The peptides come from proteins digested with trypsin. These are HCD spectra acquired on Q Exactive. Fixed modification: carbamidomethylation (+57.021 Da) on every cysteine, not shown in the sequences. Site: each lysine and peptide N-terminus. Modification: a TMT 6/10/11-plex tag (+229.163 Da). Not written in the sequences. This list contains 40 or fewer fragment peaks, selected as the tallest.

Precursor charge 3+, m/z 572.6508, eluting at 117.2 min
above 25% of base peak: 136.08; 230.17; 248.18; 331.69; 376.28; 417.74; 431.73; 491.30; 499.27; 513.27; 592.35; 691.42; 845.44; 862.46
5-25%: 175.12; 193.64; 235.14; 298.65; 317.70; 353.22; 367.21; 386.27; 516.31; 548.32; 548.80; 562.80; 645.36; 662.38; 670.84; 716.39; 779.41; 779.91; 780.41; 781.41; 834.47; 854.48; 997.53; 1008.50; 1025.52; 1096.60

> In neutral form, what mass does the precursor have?
Multiplying (m/z − 1.00728) by 3 gives a neutral mass of 1714.931 Da.

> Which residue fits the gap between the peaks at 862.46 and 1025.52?
Between the peaks lies a gap of 163.06, matching tyrosine (Y), for which the residue mass is 163.06.

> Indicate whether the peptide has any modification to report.
No modifications to list.

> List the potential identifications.
RFEAEYVTDK
Posterior probability: 99%

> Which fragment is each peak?
y1 at 376.28, y2 at 491.30, y3 at 592.35, y4 at 691.42, y5 at 854.48, b1 at 386.27, b1^2+ at 193.64, b3 at 662.38, b3^2+ at 331.69, b4^2+ at 367.21, b5 at 862.46, b5^2+ at 431.73, b6 at 1025.52, b6^2+ at 513.27, b7^2+ at 562.80, b9^2+ at 670.84, b2-NH3 at 516.31, b3-NH3 at 645.36, b4-NH3 at 716.39, b5-NH3 at 845.44, b6-NH3 at 1008.50, a5 at 834.47, a6 at 997.53, immonium Y at 136.08, whole tag at 230.17